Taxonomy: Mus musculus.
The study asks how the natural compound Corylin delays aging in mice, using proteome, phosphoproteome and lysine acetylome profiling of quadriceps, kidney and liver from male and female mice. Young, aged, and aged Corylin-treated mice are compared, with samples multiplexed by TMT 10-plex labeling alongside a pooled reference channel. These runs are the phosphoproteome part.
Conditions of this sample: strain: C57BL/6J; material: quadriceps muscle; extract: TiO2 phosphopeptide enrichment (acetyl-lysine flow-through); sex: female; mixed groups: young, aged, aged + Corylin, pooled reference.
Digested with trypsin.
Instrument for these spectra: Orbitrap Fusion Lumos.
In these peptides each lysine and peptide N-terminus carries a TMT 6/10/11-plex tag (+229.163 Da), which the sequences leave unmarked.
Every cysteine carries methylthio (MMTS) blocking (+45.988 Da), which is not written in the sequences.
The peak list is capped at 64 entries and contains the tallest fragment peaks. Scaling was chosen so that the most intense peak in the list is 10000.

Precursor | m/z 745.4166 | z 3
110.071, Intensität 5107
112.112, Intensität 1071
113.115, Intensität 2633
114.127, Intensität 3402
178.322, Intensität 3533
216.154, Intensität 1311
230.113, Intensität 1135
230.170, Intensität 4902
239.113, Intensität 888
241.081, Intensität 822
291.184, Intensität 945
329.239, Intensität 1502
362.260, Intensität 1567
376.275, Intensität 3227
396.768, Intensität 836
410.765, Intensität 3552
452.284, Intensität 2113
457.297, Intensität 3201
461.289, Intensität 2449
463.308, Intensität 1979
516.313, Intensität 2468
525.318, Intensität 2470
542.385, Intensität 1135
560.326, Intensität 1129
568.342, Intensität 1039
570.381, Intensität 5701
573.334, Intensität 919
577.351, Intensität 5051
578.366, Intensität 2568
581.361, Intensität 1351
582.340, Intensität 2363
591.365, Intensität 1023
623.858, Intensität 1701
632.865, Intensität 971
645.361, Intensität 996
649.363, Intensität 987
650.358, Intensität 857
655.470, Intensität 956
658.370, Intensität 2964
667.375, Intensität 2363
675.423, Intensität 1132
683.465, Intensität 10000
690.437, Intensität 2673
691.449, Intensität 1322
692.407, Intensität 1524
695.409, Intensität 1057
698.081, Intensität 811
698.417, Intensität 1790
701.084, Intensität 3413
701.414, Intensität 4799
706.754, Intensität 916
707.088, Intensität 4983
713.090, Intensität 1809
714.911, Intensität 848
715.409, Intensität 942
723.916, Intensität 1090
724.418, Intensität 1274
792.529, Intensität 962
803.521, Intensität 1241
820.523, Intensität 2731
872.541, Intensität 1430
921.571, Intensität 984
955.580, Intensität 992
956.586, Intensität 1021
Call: VQLLHSQNTS[Phospho]LINTK
Confidence in the match: weak, 45%
Alternatives: VQLLHS[Phospho]QNTSLINTK (very weak, 25%); VQLLHSQNT[Phospho]SLINTK (very weak, 15%); VQLLHSQNTSLINT[Phospho]K (very weak, 5%)
Protein's organism: Mus musculus
Peak identities (best match): 110.07: imm H, 230.17: cleaved tag, 329.24: b1, 376.28: y1, 410.77: b5²⁺, 457.30: b2, 542.39: a3, 570.38: b3, 591.37: y3, 655.47: a4, 683.47: b4, 792.53: a5, 820.52: b5